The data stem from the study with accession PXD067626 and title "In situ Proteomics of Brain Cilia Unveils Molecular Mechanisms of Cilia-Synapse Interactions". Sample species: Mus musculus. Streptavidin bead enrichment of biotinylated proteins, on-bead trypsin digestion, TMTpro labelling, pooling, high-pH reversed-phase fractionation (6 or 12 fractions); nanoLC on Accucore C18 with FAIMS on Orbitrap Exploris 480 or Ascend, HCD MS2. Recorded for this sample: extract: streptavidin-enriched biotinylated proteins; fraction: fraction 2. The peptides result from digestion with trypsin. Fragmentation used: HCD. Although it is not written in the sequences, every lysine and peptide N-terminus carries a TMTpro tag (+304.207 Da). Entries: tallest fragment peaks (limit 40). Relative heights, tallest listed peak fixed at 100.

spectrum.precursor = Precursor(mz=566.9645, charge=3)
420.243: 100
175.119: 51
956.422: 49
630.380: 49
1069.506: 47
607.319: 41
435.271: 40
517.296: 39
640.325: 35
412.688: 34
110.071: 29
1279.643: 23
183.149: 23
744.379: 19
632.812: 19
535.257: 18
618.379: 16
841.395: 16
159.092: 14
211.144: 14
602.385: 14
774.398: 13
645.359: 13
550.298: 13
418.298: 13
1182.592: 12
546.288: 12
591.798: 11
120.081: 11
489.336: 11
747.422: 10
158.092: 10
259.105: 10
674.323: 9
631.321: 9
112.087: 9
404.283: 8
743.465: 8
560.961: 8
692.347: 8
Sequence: DPLLDD[Dehydrated]HGDFIR - fairly high, 85% / DPLLD[Dehydrated]DHGDFIR - very low, 5%
Bond coverage: 10 of 11
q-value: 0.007
Source protein: Unconventional myosin-VI (Myo6, Q64331)
Position in protein: 308-319
Species: Mus musculus
Neutral mass: 1697.872 Da
Order taken from the database: F10-I11
Annotation for the first candidate: 420.24 is b1, 175.12 is y1, 956.42 is y8, 630.38 is b3, 1069.51 is y9, 607.32 is y5, 435.27 is y3, 517.30 is b2, 640.33 is y11^2, 412.69 is y7-17^2, 110.07 is imm H, 1279.64 is y11, 183.15 is internal PL-28, 744.38 is y6, 632.81 is b9^2, 535.26 is y9^2, 841.40 is y7, 211.14 is internal PL, 602.39 is a3, 550.30 is y4, 1182.59 is y10, 591.80 is y10^2, 120.08 is imm F, 158.09 is y1-17, 631.32 is y11-18^2, 112.09 is imm R-17, 743.47 is b4, 560.96 is precursor-18^3